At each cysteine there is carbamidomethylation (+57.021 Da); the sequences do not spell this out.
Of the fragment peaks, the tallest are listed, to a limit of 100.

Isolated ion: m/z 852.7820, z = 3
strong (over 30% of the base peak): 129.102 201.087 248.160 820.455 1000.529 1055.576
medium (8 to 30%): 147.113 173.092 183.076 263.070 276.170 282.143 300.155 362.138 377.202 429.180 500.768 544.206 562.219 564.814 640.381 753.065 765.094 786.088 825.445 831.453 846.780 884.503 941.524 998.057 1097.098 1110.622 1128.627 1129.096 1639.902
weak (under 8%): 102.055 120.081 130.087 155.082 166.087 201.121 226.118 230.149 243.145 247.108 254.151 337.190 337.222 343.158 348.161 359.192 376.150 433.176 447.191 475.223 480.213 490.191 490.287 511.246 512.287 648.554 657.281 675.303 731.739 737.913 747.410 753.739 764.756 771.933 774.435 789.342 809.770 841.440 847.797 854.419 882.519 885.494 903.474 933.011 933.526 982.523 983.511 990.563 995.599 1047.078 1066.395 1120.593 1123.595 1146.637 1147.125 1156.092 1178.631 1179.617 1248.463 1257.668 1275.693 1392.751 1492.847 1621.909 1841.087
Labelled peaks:
* 147.113 = y1 +K
* 248.160 = y2 +T
* 377.202 = y3 +E
* 490.287 = y4 +L
* 774.435 = y7 +NGL
* 903.474 = y8 +E
* 1000.529 = y9 +P
* 500.768 = y9 2+
* 1128.627 = y10 +K
* 564.814 = y10 2+
* 1275.693 = y11 +F
* 771.933 = y14 2+ +GPL
* 1639.902 = y15 +P
* 820.455 = y15 2+
* 884.503 = y16 2+ +K
* 941.524 = y17 2+ +N
* 998.057 = y18 2+ +I
* 1055.576 = y19 2+ +D
* 1129.096 = y20 2+ +M(+15.99)
* 753.065 = y20 3+
* 1178.631 = y21 2+ +V
* 786.088 = y21 3+
* 809.770 = y22 3+ +A
* 201.087 = b2 +EA
* 300.155 = b3 +V
* 447.191 = b4 +M(+15.99)
* 562.219 = b5 +D
* 675.303 = b6 +I
* 789.342 = b7 +N
* 129.102 = y1-H2O
* 130.087 = y1-NH3
* 230.149 = y2-H2O
* 359.192 = y3-H2O
* 982.523 = y9-H2O
* 983.511 = y9-NH3
* 1110.622 = y10-H2O
* 933.011 = y17-NH3 2+
* 1097.098 = y20-CH4SO 2+
* 1120.593 = y20-NH3 2+
* 1146.637 = y21-CH4SO 2+
* 183.076 = b2-H2O
* 282.143 = b3-H2O
* 429.180 = b4-H2O
* 544.206 = b5-H2O
* 102.055 = a1
* 173.092 = a2
* 831.453 = prec-CH4SO 3+
* 846.780 = prec-H2O 3+
* 155.082 = int PG
* 243.145 = int NK
* 263.070 = int M(+15.99)D
* 276.170 = int FK
* 362.138 = int VM(+15.99)D
* 433.176 = int AVM(+15.99)D
* 475.223 = int VM(+15.99)DI
* 511.246 = int PENGL
* 512.287 = int PGPLF
* 640.381 = int PGPLFK
* 120.081 = immonium F
Proposed peptides:
1. EAVM(+15.99)DINKPGPLFKPENGLLETK, confident
Mods: oxidation on M4
Error: -2.5 ppm
Share of listed intensity explained: 82%
Measured neutral mass: 2555.324 Da
Residues the ladder does not order: G10-L12, N17-L19

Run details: Derived from Homo sapiens. Cleavage enzyme: trypsin. For these spectra the fragmentation method was HCD.